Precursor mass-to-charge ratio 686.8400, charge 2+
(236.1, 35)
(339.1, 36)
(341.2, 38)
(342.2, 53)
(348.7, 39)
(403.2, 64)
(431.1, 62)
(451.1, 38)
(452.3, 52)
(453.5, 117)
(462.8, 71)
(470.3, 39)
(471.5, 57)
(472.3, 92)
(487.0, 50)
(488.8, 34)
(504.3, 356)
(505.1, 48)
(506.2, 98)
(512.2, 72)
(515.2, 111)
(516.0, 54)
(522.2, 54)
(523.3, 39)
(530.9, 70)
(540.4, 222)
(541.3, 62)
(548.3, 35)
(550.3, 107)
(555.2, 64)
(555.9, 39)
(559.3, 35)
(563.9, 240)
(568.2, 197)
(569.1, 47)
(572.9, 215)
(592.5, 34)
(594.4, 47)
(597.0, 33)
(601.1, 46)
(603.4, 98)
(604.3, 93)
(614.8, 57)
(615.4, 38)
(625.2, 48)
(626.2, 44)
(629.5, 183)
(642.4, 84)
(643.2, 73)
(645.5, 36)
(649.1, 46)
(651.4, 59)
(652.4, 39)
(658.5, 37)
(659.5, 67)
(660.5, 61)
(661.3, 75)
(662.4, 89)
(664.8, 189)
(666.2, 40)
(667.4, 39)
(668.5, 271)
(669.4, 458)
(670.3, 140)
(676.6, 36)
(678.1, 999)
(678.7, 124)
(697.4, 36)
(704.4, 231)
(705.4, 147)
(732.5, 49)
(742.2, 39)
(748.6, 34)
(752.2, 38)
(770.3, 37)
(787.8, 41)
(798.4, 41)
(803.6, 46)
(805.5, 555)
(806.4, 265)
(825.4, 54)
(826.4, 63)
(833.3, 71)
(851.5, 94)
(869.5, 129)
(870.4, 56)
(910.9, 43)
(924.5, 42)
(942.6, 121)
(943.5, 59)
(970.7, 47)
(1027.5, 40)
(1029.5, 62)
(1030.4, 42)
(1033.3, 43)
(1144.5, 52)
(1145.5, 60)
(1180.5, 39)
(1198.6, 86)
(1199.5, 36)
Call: DIDSHTTVTVER [almost certain]
Modifications: none; Calculated mass: 1371.6630 Da; Explained intensity: 56%; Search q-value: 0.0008; Neutral mass: 1371.665 Da
Identified fragments:
504.3	y4
603.4	y5
704.4	y6
805.5	y7
942.6	y8
1029.5	y9
515.2	y9++
572.9	y10++
629.5	y11++
431.1	b4
568.2	b5
669.4	b6
770.3	b7
869.5	b8
1198.6	b11
924.5	y8-H2O
563.9	y10-H2O++
550.3	b5-H2O
851.5	b8-H2O
540.4	a5
678.1	prec-H2O++
505.1	y4 iso1
569.1	b5 iso1
670.3	b6 iso1
806.4	y7 iso1
870.4	b8 iso1
943.5	y8 iso1
1030.4	y9 iso1
1199.5	b11 iso1

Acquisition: The sample material stems from Cutibacterium granulosum DSM 20700. The proteins had been digested by trypsin. The measurements used Orbitrap Fusion Lumos as the mass spectrometer and CID for fragmentation. MS2 resolution: low (0.5 m/z tolerance).